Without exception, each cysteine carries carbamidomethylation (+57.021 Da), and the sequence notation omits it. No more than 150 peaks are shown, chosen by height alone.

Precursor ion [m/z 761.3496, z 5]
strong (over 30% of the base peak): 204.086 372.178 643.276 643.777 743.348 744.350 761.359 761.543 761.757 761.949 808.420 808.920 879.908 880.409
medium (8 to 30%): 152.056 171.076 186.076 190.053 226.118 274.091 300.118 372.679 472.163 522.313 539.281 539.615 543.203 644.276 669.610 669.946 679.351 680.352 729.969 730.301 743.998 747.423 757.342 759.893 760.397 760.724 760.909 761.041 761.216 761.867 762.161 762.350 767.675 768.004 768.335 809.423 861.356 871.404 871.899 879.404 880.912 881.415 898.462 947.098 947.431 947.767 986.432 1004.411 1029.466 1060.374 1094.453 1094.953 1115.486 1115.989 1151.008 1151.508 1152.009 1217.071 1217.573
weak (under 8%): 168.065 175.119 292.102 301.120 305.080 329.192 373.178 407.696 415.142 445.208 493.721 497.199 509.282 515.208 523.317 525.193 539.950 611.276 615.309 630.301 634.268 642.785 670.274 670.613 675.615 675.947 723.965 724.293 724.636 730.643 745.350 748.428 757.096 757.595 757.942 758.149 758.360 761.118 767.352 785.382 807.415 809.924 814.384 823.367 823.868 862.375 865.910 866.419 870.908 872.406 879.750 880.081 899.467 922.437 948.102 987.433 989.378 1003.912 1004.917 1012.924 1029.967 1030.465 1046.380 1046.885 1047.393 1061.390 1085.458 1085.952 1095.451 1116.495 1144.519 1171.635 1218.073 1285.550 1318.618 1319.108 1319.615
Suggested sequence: SSEPVREDSSGM(+15.99)HHENQTYPPYSPQAQPQPIHR
Confidence: 90%
Modified residues: oxidation on M12; Chemical formula: C161H240N50O56S; Theoretical neutral mass: 3801.7190 Da; Matched intensity: 15%; Bonds covered: 7 of 32; Residues whose order the peaks leave open: S1-E7, D8-T18, P20-S23, P24-Q27, P28-Q29, P30-H32
Fragment annotation:
| m/z | ion |
|---|---|
| 175.119 | y1 |
| 522.313 | y4 |
| 523.317 | y4 isotope |
| 539.281 | y14 3+ |
| 539.615 | y14 3+ isotope |
| 539.950 | y14 3+ 2nd isotope |
| 675.615 | b18 3+ |
| 675.947 | b18 3+ isotope |
| 729.969 | b19 3+ |
| 730.301 | b19 3+ isotope |
| 747.423 | y6 |
| 748.428 | y6 isotope |
| 757.942 | precursor-NH3 5+ |
| 758.149 | precursor-NH3 5+ isotope |
| 785.382 | b7 |
| 808.420 | y14 2+ |
| 808.920 | y14 2+ isotope |
| 809.423 | y14 2+ 2nd isotope |
| 809.924 | y14 2+ 3rd isotope |
| 1003.912 | b18-H2O 2+ |
| 1004.411 | b18-NH3 2+ |
| 1004.917 | b18-NH3 2+ isotope |
| 1012.924 | b18 2+ |
| 1085.458 | b19-H2O 2+ |
| 1085.952 | b19-H2O 2+ isotope |
| 1094.453 | b19 2+ |
| 1094.953 | b19 2+ isotope |
| 1095.451 | b19 2+ 2nd isotope |
| 1171.635 | y10 |

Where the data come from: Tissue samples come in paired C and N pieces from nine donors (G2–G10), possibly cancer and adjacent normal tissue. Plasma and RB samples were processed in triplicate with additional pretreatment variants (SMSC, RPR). Peptides were produced with trypsin as the protease. Fragmentation by HCD.